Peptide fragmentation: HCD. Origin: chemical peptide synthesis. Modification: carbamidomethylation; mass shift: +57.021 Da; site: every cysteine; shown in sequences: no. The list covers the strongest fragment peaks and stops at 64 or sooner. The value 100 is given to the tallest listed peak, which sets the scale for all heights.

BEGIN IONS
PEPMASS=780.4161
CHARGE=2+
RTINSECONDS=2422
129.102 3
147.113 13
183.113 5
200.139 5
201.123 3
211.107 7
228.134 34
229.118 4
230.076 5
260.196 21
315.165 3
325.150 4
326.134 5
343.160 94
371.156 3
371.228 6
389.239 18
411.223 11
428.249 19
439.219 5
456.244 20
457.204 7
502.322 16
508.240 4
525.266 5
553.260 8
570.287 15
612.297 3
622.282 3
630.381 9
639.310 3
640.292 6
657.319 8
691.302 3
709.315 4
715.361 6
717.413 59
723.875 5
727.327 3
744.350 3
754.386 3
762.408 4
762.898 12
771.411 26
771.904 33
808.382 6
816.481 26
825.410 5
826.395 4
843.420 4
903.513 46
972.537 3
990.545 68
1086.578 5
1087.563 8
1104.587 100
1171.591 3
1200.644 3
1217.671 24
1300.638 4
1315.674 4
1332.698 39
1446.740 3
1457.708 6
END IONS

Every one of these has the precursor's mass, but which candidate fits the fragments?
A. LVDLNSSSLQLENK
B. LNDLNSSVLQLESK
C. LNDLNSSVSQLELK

C - LNDLNSSVSQLELK.

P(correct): 99%
Matched peaks: 1104.587 y10, 343.160 b3, 990.545 y9, 717.413 y6, 903.513 y8, 1332.698 y12, 228.134 b2, 771.904 parent-NH3²⁺, 816.481 y7, 771.411 parent-H2O²⁺, 1217.671 y11, 260.196 y2, 456.244 b4, 428.249 a4, 389.239 y3, 502.322 y4, 570.287 b5, 147.113 y1, 630.381 y5, 657.319 b6, 1087.563 y10-NH3, 553.260 b5-NH3, 211.107 b2-NH3, 457.204 NDLN internal, 371.228 y3-H2O, 640.292 b6-NH3, 715.361 y13-NH3²⁺, 230.076 ND internal, 723.875 y13²⁺, 825.410 b8-H2O, 439.219 b4-NH3, 1086.578 y10-H2O, 200.139 a2, 326.134 b3-NH3, 843.420 b8, 1315.674 y12-NH3, 1300.638 b12, 826.395 b8-NH3, 229.118 DL internal, 325.150 b3-H2O, 639.310 b6-H2O, 1171.591 b11, 201.123 DL-CO internal, 1446.740 y13, 129.102 y1-H2O, 315.165 a3, 1200.644 y11-NH3, 972.537 y9-H2O, 744.350 b7, 727.327 b7-NH3